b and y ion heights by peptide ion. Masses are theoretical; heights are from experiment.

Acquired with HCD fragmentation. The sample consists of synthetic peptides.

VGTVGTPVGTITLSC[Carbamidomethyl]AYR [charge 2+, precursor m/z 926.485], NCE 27
175.1190: 2 [y1] / 258.1448: 9 [b3] / 338.1823: 2 [y2] / 357.2133: 4 [b4] / 409.2194: 2 [y3]
414.2347: 2 [b5] / 515.2824: 6 [b6] / 569.2501: 3 [y4] / 612.3351: 1 [b7] / 656.2820: 9 [y5]
669.3477: 20 [y12(2+)] / 711.4036: 4 [b8] / 719.8716: 6 [y13(2+)] / 769.3661: 5 [y6] / 797.9165: 2 [y15(2+)]
848.4404: 1 [y16(2+)] / 870.4138: 14 [y7] / 983.4979: 8 [y8] / 1084.5455: 6 [y9] / 1141.5670: 27 [y10]
1240.6354: 5 [y11] / 1337.6882: 100 [y12] / 1438.7358: 7 [y13] / 1495.7573: 19 [y14]

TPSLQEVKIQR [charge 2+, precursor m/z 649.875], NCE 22
175.1190: 17 [y1] / 199.1077: 18 [b2] / 286.1397: 12 [b3] / 303.1775: 16 [y2] / 399.2238: 17 [b4]
416.2616: 21 [y3] / 450.7667: 4 [y7(2+)] / 507.3087: 14 [y8(2+)] / 527.2824: 16 [b5] / 544.3566: 25 [y4]
550.8248: 100 [y9(2+)] / 599.3511: 79 [y10(2+)] / 643.4250: 36 [y5] / 656.3250: 14 [b6] / 755.3934: 19 [b7]
772.4676: 42 [y6] / 883.4883: 16 [b8] / 900.5261: 56 [y7] / 996.5724: 5 [b9] / 1013.6102: 8 [y8]
1100.6422: 32 [y9] / 1124.6310: 14 [b10]

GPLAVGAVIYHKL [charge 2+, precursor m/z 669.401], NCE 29
132.1019: 16 [y1] / 155.0815: 61 [b2] / 260.1969: 24 [y2] / 268.1656: 73 [b3] / 339.2027: 75 [b4]
397.2558: 31 [y3] / 438.2711: 34 [b5] / 495.2926: 5 [b6] / 500.3029: 3 [y9(2+)] / 535.8215: 6 [y10(2+)]
560.3191: 24 [y4] / 566.3297: 9 [b7] / 640.8899: 4 [y12(2+)] / 665.3981: 7 [b8] / 673.4032: 14 [y5]
772.4716: 13 [y6] / 843.5087: 14 [y7] / 900.5302: 100 [y8] / 941.5455: 5 [b10] / 999.5986: 54 [y9]
1070.6357: 34 [y10] / 1078.6044: 8 [b11] / 1183.7197: 9 [y11]

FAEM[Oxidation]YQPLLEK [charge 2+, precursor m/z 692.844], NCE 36
147.1128: 20 [y1] / 219.1128: 51 [b2] / 276.1554: 25 [y2] / 348.1554: 18 [b3] / 389.2395: 30 [y3]
495.1908: 7 [b4] / 502.3235: 7 [y4] / 519.2704: 1 [y8(2+)] / 599.3763: 100 [y5] / 658.2542: 2 [b5]
727.4349: 4 [y6] / 786.3127: 3 [b6] / 890.4982: 14 [y7] / 1037.5336: 4 [y8] / 1166.5762: 3 [y9]

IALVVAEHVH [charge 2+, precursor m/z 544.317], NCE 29
156.0768: 17 [y1] / 185.1284: 100 [b2] / 255.1452: 8 [y2] / 298.2125: 81 [b3] / 346.1797: 13 [y6(2+)]
392.2041: 15 [y3] / 395.7140: 13 [y7(2+)] / 397.2809: 21 [b4] / 452.2560: 27 [y8(2+)] / 487.7745: 15 [y9(2+)]
496.3493: 3 [b5] / 521.2466: 12 [y4] / 592.2838: 41 [y5] / 691.3522: 75 [y6] / 790.4206: 34 [y7]
833.4880: 1 [b8] / 903.5047: 19 [y8] / 932.5564: 2 [b9] / 974.5418: 7 [y9]

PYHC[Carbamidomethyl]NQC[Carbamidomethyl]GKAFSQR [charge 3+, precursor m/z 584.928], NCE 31
175.1190: 8 [y1] / 261.1234: 9 [b2] / 303.1775: 1 [y2] / 336.6316: 2 [b5(2+)] / 368.7086: 3 [y6(2+)]
390.2096: 8 [y3] / 397.2194: 3 [y7(2+)] / 398.1823: 11 [b3] / 400.6609: 5 [b6(2+)] / 477.2347: 12 [y8(2+)]
480.6762: 2 [b7(2+)] / 537.2780: 22 [y4] / 541.2640: 3 [y9(2+)] / 558.2130: 3 [b4] / 573.2344: 6 [b9(2+)]
598.2855: 11 [y10(2+)] / 608.3151: 47 [y5] / 608.7529: 5 [b10(2+)] / 672.2559: 4 [b5] / 678.3008: 65 [y11(2+)]
682.2872: 1 [b11(2+)] / 736.4100: 4 [y6] / 746.8303: 100 [y12(2+)] / 793.4315: 15 [y7] / 800.3145: 6 [b6]
828.3619: 23 [y13(2+)] / 953.4622: 18 [y8] / 960.3451: 3 [b7] / 1017.3666: 4 [b8] / 1081.5208: 2 [y9]
1195.5637: 4 [y10] / 1355.5944: 3 [y11]

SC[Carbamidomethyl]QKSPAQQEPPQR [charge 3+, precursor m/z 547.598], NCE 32
175.1190: 4 [y1] / 248.0699: 18 [b2] / 249.1452: 20 [y4(2+)] / 303.1775: 2 [y2] / 344.6578: 4 [b6(2+)]
376.1285: 4 [b3] / 380.1763: 4 [b7(2+)] / 400.2303: 12 [y3] / 444.2056: 7 [b8(2+)] / 497.2831: 100 [y4]
504.2235: 3 [b4] / 508.2349: 6 [b9(2+)] / 525.7700: 2 [y9(2+)] / 569.2860: 1 [y10(2+)] / 572.7562: 2 [b10(2+)]
591.2555: 9 [b5] / 626.3256: 15 [y5] / 633.3335: 4 [y11(2+)] / 697.3628: 3 [y12(2+)] / 754.3842: 19 [y6]
759.3454: 13 [b7] / 882.4428: 5 [y7] / 887.4040: 8 [b8] / 1050.5327: 4 [y9] / 1137.5647: 3 [y10]
1144.5051: 1 [b10]

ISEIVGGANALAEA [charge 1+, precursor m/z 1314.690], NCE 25
330.1660: 10 [b3] / 403.2187: 5 [y4] / 443.2500: 11 [b4] / 542.3184: 12 [b5] / 656.3614: 6 [b7]
727.3985: 22 [b8] / 773.3788: 35 [y9] / 841.4414: 23 [b9] / 872.4472: 19 [y10] / 912.4785: 100 [b10]
1025.5626: 61 [b11] / 1096.5997: 34 [b12] / 1225.6423: 36 [b13]

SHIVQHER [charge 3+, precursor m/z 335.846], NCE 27
175.1190: 30 [y1] / 221.1139: 17 [y3(2+)] / 225.0982: 100 [b2] / 304.1616: 50 [y2] / 338.1823: 59 [b3]
391.2194: 41 [y6(2+)] / 437.2507: 26 [b4] / 441.2205: 72 [y3] / 569.2791: 57 [y4] / 668.3475: 39 [y5]

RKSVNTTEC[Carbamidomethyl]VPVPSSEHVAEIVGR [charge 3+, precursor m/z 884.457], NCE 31
175.1190: 9 [y1] / 232.1404: 4 [y2] / 331.2088: 3 [y3] / 440.7536: 9 [y8(2+)] / 444.2929: 9 [y4]
458.7460: 6 [b8(2+)] / 505.2749: 2 [y9(2+)] / 538.7613: 23 [b9(2+)] / 548.7909: 6 [y10(2+)] / 573.3355: 6 [y5]
585.3467: 4 [b5] / 588.2955: 20 [b10(2+)] / 592.3069: 6 [y11(2+)] / 636.8219: 13 [b11(2+)] / 640.8333: 100 [y12(2+)]
644.3726: 31 [y6] / 690.3675: 5 [y13(2+)] / 738.8939: 12 [y14(2+)] / 743.4410: 18 [y7] / 787.4421: 5 [b7]
788.4281: 3 [y15(2+)] / 880.4999: 19 [y8] / 916.4847: 12 [b8] / 954.9653: 7 [b17(2+)] / 1004.4995: 2 [b18(2+)]
1009.5425: 5 [y9] / 1076.5153: 10 [b9] / 1096.5746: 9 [y10] / 1104.5393: 4 [b20(2+)] / 1175.5837: 33 [b10]
1183.6066: 7 [y11] / 1280.6593: 100 [y12] / 1371.7050: 26 [b12] / 1379.7278: 7 [y13] / 1476.7805: 50 [y14]
1575.8489: 2 [y15] / 1771.8644: 2 [b16]

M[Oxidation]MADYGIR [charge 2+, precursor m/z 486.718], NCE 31
175.1190: 17 [y1] / 279.0832: 19 [b2] / 288.2030: 4 [y2] / 345.2245: 25 [y3] / 350.1203: 10 [b3]
465.1472: 3 [b4] / 508.2878: 73 [y4] / 623.3148: 53 [y5] / 694.3519: 100 [y6] / 825.3923: 27 [y7]

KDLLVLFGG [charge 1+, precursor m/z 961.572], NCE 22
244.1292: 2 [b2] / 357.2133: 2 [b3] / 470.2973: 10 [b4] / 492.2816: 2 [y5] / 569.3657: 50 [b5]
605.3657: 2 [y6] / 682.4498: 68 [b6] / 718.4498: 2 [y7] / 829.5182: 100 [b7] / 833.4767: 1 [y8]
886.5397: 26 [b8]